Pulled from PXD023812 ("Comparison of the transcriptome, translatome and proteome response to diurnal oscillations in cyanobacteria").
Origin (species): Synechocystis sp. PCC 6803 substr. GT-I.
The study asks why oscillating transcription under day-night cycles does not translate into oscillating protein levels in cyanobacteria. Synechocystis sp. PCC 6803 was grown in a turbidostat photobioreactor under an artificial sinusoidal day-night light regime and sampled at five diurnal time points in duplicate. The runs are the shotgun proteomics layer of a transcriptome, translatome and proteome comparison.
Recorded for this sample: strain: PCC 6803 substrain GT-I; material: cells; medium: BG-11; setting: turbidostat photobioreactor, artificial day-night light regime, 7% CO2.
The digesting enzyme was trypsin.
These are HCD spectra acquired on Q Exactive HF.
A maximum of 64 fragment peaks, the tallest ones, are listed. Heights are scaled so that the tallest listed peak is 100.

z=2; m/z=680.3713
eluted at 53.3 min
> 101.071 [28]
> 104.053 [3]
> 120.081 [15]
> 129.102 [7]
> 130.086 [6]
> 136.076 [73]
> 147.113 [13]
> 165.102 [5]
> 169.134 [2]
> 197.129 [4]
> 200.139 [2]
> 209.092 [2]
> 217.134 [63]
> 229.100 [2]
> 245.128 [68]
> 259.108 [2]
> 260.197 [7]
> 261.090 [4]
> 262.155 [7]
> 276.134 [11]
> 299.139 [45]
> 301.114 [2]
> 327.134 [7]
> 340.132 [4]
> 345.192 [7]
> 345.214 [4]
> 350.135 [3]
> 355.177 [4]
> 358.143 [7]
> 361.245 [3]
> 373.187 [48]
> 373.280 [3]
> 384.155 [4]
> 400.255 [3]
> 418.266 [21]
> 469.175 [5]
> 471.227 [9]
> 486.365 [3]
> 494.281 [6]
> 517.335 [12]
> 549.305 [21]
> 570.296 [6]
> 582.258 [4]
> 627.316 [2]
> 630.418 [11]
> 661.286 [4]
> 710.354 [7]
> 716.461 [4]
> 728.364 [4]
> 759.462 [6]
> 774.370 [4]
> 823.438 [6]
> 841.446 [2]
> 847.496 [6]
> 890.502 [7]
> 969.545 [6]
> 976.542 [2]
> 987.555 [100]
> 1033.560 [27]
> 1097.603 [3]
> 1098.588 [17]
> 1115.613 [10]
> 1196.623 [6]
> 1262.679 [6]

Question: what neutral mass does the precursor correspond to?
Computed: 1358.728 Da. Method: (m/z − 1.00728) × 2.

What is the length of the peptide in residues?
12 amino acid residues.

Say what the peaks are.
987.56 y9, 245.13 b2, 217.13 a2, 373.19 b3, 101.07 imm Q, 418.27 y4, 549.31 y10-H2O^2+, 1098.59 y10-NH3, 120.08 imm F, 147.11 y1, 517.34 y5, 276.13 internal FQ, 630.42 y6, 1115.61 y10, 471.23 internal PMEL, 890.50 y8, 345.19 a3, 260.20 y2, 129.10 y1-H2O, 358.14 internal PME, 1262.68 y11, 570.30 internal PMELV, 494.28 y9^2+, 759.46 y7, 969.55 y9-H2O, 130.09 y1-NH3, 340.13 internal PME-H2O, 261.09 internal ME, 355.18 b3-H2O, 1097.60 y10-H2O, 361.25 y3, 400.26 y4-H2O, 104.05 imm M, 229.10 internal PM, 627.32 internal PMELVG

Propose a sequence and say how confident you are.
#1 PFQPMELVGTIK, almost certain, 99%